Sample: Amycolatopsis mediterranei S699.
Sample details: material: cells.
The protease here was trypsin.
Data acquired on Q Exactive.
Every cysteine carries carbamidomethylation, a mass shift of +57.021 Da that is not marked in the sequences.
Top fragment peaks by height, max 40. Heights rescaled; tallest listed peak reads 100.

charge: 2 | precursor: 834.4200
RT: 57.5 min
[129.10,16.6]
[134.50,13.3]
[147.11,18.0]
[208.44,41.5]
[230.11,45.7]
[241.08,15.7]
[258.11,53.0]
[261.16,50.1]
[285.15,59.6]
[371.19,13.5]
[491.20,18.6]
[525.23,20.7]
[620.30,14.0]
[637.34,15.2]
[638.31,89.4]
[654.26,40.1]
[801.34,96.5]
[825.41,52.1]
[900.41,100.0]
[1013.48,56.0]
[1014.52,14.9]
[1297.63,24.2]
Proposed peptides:
#1 QELGNLIVFYDDNK - 99%
Modified residues: none
Formula: C75H114N18O25
Theoretical neutral mass: 1666.8203 Da
Precursor mass error: +3.1 ppm
Intensity explained: 90%
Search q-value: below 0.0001
Source protein: Transketolase (RAM_14275, A0A9R0NVE1)
Location: 198-211
Organism: Amycolatopsis mediterranei
Residues the ladder does not order: Q1-E2, G4-L6
Peak labels: y1-H2O = 129.10, y1 = 147.11, a2 = 230.11, b2-NH3 = 241.08, b2 = 258.11, y2 = 261.16, LGN internal = 285.15, b3 = 371.19, y4 = 491.20, b5-NH3 = 525.23, b6-H2O = 637.34, b6-NH3 = 638.31, y5 = 654.26, y6 = 801.34, parent-H2O++ = 825.41, y7 = 900.41, y8 = 1013.48, y11 = 1297.63